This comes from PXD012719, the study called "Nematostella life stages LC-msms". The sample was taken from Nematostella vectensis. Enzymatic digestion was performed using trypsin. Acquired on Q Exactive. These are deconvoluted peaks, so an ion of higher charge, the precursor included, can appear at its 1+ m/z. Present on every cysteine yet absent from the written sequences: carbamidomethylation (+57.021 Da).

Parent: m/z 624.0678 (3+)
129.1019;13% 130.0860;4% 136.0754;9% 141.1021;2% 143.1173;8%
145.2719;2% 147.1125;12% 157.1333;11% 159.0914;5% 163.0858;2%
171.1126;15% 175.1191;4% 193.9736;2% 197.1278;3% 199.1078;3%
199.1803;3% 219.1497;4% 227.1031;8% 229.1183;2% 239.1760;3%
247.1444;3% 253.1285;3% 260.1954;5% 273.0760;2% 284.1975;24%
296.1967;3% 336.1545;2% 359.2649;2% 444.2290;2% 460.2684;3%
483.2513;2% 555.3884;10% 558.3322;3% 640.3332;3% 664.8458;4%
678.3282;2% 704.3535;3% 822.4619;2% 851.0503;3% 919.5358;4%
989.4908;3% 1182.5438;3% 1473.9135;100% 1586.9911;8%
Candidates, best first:
- GLLLPQRLPEVVPVVLK - 90%
Modifications: none; Chemical formula: C89H156N22O21; Monoisotopic mass: 1869.1815 Da; Bond coverage: 7 of 16; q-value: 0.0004; Protein match: Tubulin-specific chaperone D (NEMVEDRAFT_v1g123924, A7SMP4); Location: 367-383; Taxon: Nematostella vectensis; Precursor neutral mass: 1869.182 Da
Peak assignments: {"129.10": "y1-18", "130.09": "y1-17", "143.12": "a2", "147.11": "y1", "171.11": "b2", "197.13": "int(VP)", "199.11": "int(PE-28)", "227.10": "int(PE)", "229.12": "int(EV)", "260.20": "y2", "284.20": "b3", "296.20": "int(VVP)", "359.26": "y3", "555.39": "y5", "1473.91": "y13", "1586.99": "y14"}